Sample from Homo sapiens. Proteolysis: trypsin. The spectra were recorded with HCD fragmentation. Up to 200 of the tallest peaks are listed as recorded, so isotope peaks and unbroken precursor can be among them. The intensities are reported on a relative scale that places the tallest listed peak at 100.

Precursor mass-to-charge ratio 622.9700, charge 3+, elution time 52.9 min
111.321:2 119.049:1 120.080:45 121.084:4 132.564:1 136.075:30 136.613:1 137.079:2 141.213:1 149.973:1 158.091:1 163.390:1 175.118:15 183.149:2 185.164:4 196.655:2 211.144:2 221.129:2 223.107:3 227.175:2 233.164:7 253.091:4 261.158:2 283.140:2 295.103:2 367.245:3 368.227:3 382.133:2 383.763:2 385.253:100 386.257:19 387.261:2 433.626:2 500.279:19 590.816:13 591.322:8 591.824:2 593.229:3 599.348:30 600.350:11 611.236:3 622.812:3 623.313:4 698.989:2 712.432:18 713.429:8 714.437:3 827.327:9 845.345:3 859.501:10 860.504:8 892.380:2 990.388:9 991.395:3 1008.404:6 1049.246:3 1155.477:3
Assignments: 175.118 is y1 +R, 385.253 is y3 +PI, 500.279 is y4 +D, 599.348 is y5 +V, 712.432 is y6 +I, 859.501 is y7 +F, 253.091 is b2 +N[Deamidated]H, 382.133 is b3 +E, 611.236 is b5 +QT, 845.345 is b7 +FS, 1008.404 is b8 +Y, 1155.477 is b9 +F, 158.091 is y1-NH3, 367.245 is y3-H2O, 368.227 is y3-NH3, 593.229 is b5-H2O, 827.327 is b7-H2O, 990.388 is b8-H2O, 183.149 is internal PI-CO, 211.144 is internal PI, 233.164 is internal FI-CO, 261.158 is internal FI, 120.080 is F immonium, 136.075 is Y immonium, 121.084 is F immonium+i, 137.079 is Y immonium+i, 386.257 is y3+i, 387.261 is y3+2i, 600.350 is y5+i, 713.429 is y6+i, 714.437 is y6+2i, 860.504 is y7+i, 991.395 is b8-H2O+i
Candidate: N[Deamidated]HEQTFSYFIVDPIR
Confidence: high, 99%
Not ruled out: n/a
PTMs: deamidation on N1; Theoretical neutral mass: 1865.8948 Da; Explained intensity: 85%; Bonds covered: 10 of 14; Measured neutral mass: 1865.888 Da; Residues the ladder does not order: N1-H2, Q4-T5, F6-S7, P13-I14